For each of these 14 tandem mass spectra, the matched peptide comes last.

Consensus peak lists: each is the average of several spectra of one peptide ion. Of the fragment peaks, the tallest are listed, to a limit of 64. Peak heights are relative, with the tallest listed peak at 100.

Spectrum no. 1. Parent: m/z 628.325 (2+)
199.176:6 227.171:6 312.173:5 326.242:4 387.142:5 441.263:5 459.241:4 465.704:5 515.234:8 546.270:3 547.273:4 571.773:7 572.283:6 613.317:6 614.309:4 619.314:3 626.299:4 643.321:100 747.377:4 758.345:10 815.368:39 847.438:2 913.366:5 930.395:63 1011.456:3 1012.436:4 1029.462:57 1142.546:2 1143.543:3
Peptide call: LLVDGDPSFHR 0.99
Interpreted peaks: 199.176: a2 | 227.171: b2 | 312.173: y2 | 326.242: b3 | 387.142: int(VDGD) | 441.263: b4 | 459.241: y3 | 465.704: y8++ | 515.234: y9++ | 546.270: y4 | 571.773: y10++ | 572.283: y10++ isotope | 613.317: b6 | 619.314: p-H2O++ | 626.299: y5-NH3 | 643.321: y5 | 758.345: y6 | 815.368: y7 | 913.366: y8-NH3 | 930.395: y8 | 1011.456: y9-H2O | 1012.436: y9-NH3 | 1029.462: y9 | 1142.546: y10 | 1143.543: y10 isotope

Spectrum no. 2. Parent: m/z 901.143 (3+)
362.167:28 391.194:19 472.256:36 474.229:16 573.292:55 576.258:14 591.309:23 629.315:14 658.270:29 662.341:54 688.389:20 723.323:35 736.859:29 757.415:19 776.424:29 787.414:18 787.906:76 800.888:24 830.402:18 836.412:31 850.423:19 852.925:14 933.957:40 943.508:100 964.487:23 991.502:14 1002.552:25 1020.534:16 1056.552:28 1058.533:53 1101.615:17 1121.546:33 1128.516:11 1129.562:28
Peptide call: NLYTVAINLVQSQQADPASTAEVLR 0.90
Interpreted peaks: 391.194: b3 | 472.256: y9++ | 474.229: b4-H2O | 573.292: b5-H2O | 591.309: b5 | 629.315: y12++ | 662.341: b6 | 688.389: y6 | 736.859: y14++ | 757.415: b7-H2O | 800.888: y15++ | 850.423: y16++ | 943.508: y9 | 1002.552: b9 | 1020.534: y19++ | 1058.533: y10 | 1101.615: b10 | 1129.562: y11

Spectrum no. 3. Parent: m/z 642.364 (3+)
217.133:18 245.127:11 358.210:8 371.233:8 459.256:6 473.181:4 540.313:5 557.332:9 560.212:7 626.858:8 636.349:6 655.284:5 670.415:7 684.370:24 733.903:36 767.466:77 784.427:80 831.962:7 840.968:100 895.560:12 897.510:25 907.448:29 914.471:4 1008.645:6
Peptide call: MLLTVDEDLKPLSVPVR 0.99
Interpreted peaks: 217.133: a2 | 245.127: b2 | 358.210: b3 | 371.233: y3 | 459.256: b4 | 473.181: int(DEDL) | 540.313: b5-H2O | 557.332: y5 | 626.858: y11++ | 636.349: p-H2O+++ | 670.415: y6 | 684.370: y12++ | 733.903: y13++ | 767.466: y7 | 784.427: y14++ | 831.962: y15-H2O++ | 840.968: y15++ | 895.560: y8 | 897.510: y16++ | 1008.645: y9

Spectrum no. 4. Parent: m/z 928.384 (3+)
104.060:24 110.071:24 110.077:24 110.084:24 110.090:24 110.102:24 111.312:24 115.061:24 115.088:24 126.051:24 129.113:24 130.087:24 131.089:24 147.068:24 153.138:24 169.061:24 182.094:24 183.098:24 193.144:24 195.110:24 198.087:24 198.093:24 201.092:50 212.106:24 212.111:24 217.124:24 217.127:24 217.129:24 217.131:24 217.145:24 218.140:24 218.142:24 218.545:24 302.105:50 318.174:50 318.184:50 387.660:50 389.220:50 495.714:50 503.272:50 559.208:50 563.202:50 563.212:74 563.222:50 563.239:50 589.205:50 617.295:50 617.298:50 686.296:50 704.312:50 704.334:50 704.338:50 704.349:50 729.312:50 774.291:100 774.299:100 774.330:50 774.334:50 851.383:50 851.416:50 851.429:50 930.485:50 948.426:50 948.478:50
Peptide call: (ac)-MHHDPNPFDEGSAEDNPFSNGGAGGGK 0.90
Interpreted peaks: 110.071: immonium H | 130.087: y1-NH3 | 195.110: y5++ | 318.174: y4 | 387.660: b6++ | 389.220: y5 | 503.272: y7 | 563.202: b4 | 617.298: y8 | 686.296: y9-H2O | 704.334: y9 | 774.299: b6 | 851.416: y10 | 948.478: y11

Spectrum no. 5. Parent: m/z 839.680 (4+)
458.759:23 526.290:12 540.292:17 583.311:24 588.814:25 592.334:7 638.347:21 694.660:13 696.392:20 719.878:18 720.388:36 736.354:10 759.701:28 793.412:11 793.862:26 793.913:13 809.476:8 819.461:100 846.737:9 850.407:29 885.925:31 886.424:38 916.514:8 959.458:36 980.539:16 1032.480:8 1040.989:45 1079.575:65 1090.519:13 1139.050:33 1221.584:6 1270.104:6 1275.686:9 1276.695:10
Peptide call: LLVHEQVPYPVYFALDDDNFGNLLADIHK 0.99
Interpreted peaks: 458.759: b8++ | 540.292: b9++ | 583.311: y5 | 588.814: b10++ | 592.334: b5 | 638.347: b11++ | 696.392: y6 | 719.878: b12++ | 720.388: b6 | 736.354: y13++ | 759.701: y20+++ | 793.412: b13++ | 793.862: y14++ | 793.913: b13++ isotope | 809.476: y7 | 819.461: b7 | 850.407: y15++ | 885.925: y16++ | 886.424: y16++ isotope | 916.514: b8 | 959.458: y17++ | 980.539: y9 | 1032.480: y18-NH3++ | 1040.989: y18++ | 1079.575: b9 | 1090.519: y19++ | 1139.050: y20++ | 1275.686: b11 | 1276.695: b11 isotope

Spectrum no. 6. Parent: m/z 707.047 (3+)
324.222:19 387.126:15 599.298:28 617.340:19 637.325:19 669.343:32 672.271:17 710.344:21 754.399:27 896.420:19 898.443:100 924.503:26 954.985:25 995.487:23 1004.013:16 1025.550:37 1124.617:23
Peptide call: LPLPEC(cam)WVVTGLHELIDK 0.98
Interpreted peaks: 324.222: b3 | 387.126: int(PEC(cam)) | 599.298: y15+++ | 617.340: y5 | 669.343: y17+++ | 672.271: int(PEC(cam)WV) | 710.344: b6 | 754.399: y6 | 896.420: b7 | 898.443: y15++ | 924.503: y8 | 954.985: y16++ | 995.487: b8 | 1025.550: y9 | 1124.617: y10

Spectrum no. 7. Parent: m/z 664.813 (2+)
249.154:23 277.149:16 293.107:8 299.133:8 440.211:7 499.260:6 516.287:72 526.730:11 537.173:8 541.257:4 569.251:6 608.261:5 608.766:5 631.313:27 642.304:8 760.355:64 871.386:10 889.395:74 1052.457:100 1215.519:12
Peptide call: LYYEEDPMLR 0.99
Interpreted peaks: 249.154: a2 | 277.149: b2 | 293.107: int(YE) | 440.211: b3 | 499.260: y4-NH3 | 516.287: y4 | 526.730: y8++ | 537.173: int(YEED) | 541.257: a4 | 569.251: b4 | 608.261: y9++ | 608.766: y9++ isotope | 631.313: y5 | 760.355: y6 | 871.386: y7-H2O | 889.395: y7 | 1052.457: y8 | 1215.519: y9

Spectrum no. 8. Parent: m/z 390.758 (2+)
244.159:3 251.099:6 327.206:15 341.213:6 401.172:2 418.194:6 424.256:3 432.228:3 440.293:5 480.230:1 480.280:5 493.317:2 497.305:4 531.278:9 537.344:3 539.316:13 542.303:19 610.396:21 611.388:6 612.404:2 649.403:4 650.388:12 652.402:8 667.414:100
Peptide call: LGIRPPK 0.99
Interpreted peaks: 244.159: y2 | 327.206: int(GIR) | 341.213: y3 | 424.256: int(GIRP) | 440.293: b4 | 480.280: y4-NH3 | 497.305: y4 | 537.344: b5 | 610.396: y5 | 650.388: y6-NH3 | 667.414: y6

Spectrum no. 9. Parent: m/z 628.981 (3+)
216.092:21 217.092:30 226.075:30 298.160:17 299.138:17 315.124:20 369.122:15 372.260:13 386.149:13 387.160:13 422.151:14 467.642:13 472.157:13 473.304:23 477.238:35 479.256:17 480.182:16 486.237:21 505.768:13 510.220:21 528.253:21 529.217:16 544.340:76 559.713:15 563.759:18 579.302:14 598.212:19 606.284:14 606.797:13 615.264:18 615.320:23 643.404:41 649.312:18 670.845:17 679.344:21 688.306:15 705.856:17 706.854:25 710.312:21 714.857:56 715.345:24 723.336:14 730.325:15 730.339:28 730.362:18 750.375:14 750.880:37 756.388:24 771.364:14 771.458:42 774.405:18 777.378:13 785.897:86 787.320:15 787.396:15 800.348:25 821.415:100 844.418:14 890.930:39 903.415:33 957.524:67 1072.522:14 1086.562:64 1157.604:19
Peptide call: NEAAAAEAAEGEGAVATKPK 0.99
Interpreted peaks: 216.092: a2 | 226.075: b2-H2O | 315.124: b3 | 372.260: y3 | 473.304: y4 | 479.256: y10++ | 510.220: b6-H2O | 544.340: y5 | 579.302: y12++ | 643.404: y6 | 670.845: y14-NH3++ | 679.344: y14++ | 705.856: y15-H2O++ | 710.312: b8-H2O | 714.857: y15++ | 750.375: y16++ | 771.458: y8 | 777.378: y17-NH3++ | 785.897: y17++ | 821.415: y18++ | 957.524: y10 | 1086.562: y11 | 1157.604: y12

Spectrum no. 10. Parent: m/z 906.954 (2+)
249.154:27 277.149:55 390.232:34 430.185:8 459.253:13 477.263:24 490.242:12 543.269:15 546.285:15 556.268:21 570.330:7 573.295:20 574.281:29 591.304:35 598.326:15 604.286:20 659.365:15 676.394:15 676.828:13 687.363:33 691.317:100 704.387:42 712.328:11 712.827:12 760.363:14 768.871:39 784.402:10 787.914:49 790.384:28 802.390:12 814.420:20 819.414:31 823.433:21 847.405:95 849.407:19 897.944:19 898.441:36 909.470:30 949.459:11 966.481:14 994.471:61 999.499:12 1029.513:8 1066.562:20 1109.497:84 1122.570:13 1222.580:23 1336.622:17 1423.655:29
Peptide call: LYISNLDFGVSNDDIK 0.99
Interpreted peaks: 249.154: a2 | 277.149: b2 | 390.232: b3 | 430.185: int(SNLD) | 459.253: b4-H2O | 477.263: b4 | 490.242: y4 | 573.295: b5-H2O | 574.281: b5-NH3 | 591.304: b5 | 604.286: y5 | 676.394: a6 | 687.363: b6-NH3 | 691.317: y6 | 704.387: b6 | 712.328: y13++ | 712.827: y13++ isotope | 760.363: y14-NH3++ | 768.871: y14++ | 790.384: y7 | 802.390: b7-NH3 | 819.414: b7 | 847.405: y8 | 897.944: p-H2O++ | 898.441: p-H2O++ isotope | 949.459: b8-NH3 | 966.481: b8 | 994.471: y9 | 1109.497: y10 | 1122.570: b10 | 1222.580: y11 | 1336.622: y12 | 1423.655: y13

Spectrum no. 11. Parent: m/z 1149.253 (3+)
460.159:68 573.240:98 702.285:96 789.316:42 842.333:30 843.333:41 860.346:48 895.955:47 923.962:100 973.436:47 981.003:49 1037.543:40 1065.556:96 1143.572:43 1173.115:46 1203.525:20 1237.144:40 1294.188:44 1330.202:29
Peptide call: NTDEIESALETLGLIGTTSQGAHFLLTSSNVAR 0.90
Interpreted peaks: 460.159: b4 | 573.240: b5 | 702.285: b6 | 789.316: b7 | 842.333: b8-H2O | 843.333: b8-NH3 | 860.346: b8 | 923.962: y18++ | 973.436: b9 | 1065.556: y21++ | 1143.572: p-NH3+++ | 1203.525: b11 | 1237.144: y24++

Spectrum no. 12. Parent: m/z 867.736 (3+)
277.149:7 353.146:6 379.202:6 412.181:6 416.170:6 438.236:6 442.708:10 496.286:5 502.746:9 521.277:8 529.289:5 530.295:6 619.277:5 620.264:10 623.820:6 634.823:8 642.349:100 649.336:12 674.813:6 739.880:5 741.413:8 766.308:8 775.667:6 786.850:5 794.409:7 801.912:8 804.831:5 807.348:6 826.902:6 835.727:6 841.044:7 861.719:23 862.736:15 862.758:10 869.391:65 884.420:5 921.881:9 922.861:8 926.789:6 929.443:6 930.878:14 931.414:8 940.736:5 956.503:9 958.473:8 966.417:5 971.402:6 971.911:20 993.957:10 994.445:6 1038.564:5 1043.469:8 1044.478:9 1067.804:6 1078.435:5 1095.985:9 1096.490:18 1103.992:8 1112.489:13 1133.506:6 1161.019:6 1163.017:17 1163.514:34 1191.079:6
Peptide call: LYTSYNYMHDLEDNTVPEIQR 0.90
Interpreted peaks: 277.149: b2 | 642.349: y5 | 741.413: y6 | 775.667: y19+++ | 861.719: p-H2O+++ | 921.881: b15-H2O++ | 930.878: b15++ | 956.503: y8 | 971.402: b16-H2O++ | 1112.489: y18++ | 1163.017: y19++ | 1163.514: y19++ isotope

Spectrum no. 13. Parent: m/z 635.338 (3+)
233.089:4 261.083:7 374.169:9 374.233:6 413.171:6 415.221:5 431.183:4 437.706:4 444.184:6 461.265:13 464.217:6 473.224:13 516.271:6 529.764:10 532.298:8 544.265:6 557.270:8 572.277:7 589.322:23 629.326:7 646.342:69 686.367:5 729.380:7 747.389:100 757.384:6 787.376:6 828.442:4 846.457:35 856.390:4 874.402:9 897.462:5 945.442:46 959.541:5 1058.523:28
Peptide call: MELKPGMSALVTGGASGIGK 0.99
Interpreted peaks: 261.083: b2 | 374.169: b3 | 374.233: y4 | 415.221: y10-NH3++ | 437.706: b8++ | 444.184: int(PGMSA) | 461.265: y5 | 464.217: b9-H2O++ | 473.224: b9++ | 529.764: b10++ | 532.298: y6 | 557.270: int(PGMSAL) | 589.322: y7 | 629.326: p-H2O+++ | 646.342: y8 | 729.380: y9-H2O | 747.389: y9 | 787.376: b7 | 828.442: y10-H2O | 846.457: y10 | 856.390: b8-H2O | 874.402: b8 | 945.442: b9 | 959.541: y11 | 1058.523: b10

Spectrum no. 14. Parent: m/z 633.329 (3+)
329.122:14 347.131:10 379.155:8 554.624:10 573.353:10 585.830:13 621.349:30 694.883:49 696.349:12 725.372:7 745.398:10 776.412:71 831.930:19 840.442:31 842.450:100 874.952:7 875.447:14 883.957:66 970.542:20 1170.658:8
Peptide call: MSQYFASLKPGDVVEVK 0.99
Interpreted peaks: 329.122: b3-H2O | 347.131: b3 | 379.155: int(SQY) | 573.353: y5 | 585.830: y11++ | 621.349: y12++ | 694.883: y13++ | 745.398: y7 | 776.412: y14++ | 831.930: y15-NH3++ | 840.442: y15++ | 842.450: y8 | 874.952: y16-H2O++ | 875.447: y16-NH3++ | 883.957: y16++ | 970.542: y9 | 1170.658: y11

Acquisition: Organism(s): Zea mays. Dissociation method: CID.